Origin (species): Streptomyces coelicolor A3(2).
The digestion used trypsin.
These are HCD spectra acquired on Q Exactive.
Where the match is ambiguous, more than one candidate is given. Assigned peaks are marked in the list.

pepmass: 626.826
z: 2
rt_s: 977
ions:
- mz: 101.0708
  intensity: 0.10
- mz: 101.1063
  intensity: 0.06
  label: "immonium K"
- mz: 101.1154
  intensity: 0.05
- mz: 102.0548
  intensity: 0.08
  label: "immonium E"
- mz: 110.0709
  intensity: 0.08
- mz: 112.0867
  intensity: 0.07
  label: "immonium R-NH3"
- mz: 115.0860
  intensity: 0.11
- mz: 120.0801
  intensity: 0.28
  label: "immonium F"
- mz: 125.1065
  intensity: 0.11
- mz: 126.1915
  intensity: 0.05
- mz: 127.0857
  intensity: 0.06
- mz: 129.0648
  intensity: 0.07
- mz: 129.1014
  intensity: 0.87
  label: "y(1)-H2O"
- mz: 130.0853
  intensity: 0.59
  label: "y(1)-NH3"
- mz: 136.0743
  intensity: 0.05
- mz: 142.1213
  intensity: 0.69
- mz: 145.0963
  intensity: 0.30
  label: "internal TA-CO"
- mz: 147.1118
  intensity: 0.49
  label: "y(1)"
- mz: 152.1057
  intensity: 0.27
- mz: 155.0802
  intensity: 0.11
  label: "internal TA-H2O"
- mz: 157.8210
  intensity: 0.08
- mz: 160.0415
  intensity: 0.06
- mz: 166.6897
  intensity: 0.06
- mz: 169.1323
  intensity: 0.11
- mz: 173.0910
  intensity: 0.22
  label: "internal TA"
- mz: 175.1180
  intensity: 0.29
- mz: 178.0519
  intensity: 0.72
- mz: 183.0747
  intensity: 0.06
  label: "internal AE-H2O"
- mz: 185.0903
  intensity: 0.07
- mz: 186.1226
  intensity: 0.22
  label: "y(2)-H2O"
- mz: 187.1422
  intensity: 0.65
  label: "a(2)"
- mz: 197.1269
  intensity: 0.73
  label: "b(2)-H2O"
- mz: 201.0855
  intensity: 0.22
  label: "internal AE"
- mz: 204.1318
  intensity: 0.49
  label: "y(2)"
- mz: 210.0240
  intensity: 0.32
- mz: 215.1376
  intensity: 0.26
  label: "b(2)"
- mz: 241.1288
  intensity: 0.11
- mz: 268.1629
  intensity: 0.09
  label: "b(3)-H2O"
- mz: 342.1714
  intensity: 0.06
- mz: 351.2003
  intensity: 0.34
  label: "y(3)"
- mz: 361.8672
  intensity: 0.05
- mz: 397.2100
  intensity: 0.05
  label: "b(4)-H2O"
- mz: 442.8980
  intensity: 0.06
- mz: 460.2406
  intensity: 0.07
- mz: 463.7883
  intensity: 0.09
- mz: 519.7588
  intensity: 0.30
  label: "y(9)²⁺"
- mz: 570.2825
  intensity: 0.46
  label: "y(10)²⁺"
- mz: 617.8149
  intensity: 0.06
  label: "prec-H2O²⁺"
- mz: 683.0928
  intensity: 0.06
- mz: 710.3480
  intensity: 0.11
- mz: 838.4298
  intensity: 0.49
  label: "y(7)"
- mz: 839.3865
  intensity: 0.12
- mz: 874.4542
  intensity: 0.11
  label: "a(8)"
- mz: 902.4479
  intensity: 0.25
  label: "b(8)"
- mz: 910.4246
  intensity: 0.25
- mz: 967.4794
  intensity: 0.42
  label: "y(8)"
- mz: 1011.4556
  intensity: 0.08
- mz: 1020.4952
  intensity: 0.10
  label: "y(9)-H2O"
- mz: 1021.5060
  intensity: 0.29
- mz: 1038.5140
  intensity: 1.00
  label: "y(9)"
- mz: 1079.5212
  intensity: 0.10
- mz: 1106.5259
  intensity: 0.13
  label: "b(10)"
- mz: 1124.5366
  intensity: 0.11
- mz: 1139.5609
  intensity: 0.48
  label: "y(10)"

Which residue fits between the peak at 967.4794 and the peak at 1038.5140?
Delta = 71.0346; match: alanine (A) (residue mass 71.0371).

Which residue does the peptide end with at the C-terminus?
K = lysine.

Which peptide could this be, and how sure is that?
LTAETRTEFGK (prob. 99%)

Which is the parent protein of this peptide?
Large ribosomal subunit protein bL25 (rplY, Q9K3T9), residues 6 to 16.